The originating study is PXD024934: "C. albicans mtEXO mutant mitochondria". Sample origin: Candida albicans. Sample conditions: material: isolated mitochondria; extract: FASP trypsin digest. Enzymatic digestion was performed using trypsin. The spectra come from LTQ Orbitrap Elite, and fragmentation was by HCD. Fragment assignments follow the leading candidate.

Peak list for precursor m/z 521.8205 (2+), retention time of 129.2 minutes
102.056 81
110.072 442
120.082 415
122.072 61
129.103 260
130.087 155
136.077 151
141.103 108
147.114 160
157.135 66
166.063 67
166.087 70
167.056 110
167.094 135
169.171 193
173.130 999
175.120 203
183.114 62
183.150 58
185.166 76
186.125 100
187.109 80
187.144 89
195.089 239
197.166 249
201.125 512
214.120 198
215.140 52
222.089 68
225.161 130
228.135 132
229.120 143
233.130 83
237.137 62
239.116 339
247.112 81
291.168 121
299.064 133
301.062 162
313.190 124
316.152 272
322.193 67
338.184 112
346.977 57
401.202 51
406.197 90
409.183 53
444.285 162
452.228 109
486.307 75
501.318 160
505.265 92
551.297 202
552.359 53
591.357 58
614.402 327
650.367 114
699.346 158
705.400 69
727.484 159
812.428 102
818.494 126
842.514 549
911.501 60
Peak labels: a2 = 173.130; y1 = 175.120; b2-H2O = 183.114; b2 = 201.125; b3 = 316.152; y4 = 501.318; y5 = 614.402; y6 = 727.484; y7 = 842.514
Proposed sequence: SLDILNVLR
Match probability: 0.99
Formula: C46H83N13O14 | Intensity explained: 32% | From protein: Arf family guanine nucleotide exchange factor (GEA2, A0A1D8PJ74) | Observed mass: 1041.626 Da | Order not fixed by the main ion series: S1-L2, N6-L8
Likely interfering peptide: THVNVVVIGHVDSGK/3 at m/z 520.96, with y1 = 147.114; b2 = 239.116; y3 = 291.168; b3 = 338.184; y4 = 406.197; b4 = 452.228; y5 = 505.265; b5 = 551.297; b6 = 650.367; y7 = 699.346; y8 = 812.428; y9 = 911.501